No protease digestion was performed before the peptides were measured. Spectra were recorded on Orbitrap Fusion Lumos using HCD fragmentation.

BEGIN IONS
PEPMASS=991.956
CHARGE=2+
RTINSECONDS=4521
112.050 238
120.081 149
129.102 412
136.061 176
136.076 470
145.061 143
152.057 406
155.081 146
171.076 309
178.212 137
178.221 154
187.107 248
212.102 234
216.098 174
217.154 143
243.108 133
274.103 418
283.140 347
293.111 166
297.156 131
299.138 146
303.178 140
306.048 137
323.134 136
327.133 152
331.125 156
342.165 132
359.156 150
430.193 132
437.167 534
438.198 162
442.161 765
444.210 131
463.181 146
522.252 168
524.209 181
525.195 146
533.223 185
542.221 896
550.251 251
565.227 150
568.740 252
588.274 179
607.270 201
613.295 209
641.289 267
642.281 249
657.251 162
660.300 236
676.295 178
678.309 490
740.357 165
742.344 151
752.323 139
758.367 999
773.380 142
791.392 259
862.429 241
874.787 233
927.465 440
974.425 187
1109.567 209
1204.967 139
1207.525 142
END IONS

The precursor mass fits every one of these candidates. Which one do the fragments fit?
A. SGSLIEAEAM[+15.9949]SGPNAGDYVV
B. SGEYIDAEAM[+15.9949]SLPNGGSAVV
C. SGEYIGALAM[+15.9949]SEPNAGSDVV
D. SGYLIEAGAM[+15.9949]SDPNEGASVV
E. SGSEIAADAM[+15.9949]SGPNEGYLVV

C

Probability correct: 99%
Matched peaks: 217.154 = y_2, 758.367 = y_8, 145.061 = b_2, 274.103 = b_3, 437.167 = b_4, 550.251 = b_5, 607.270 = b_6, 678.309 = b_7, 791.392 = b_8, 862.429 = b_9, 740.357 = y_8-H2O, 660.300 = b_7-H2O, 773.380 = b_8-H2O, 1207.525 = b_12-H2O, 522.252 = a_5, 216.098 = AGS internal, 243.108 = NAG internal, 283.140 = PNA internal, 331.125 = AGSD internal, 359.156 = GSDV internal, 542.221 = PNAGSD internal, 136.076 = imm. Y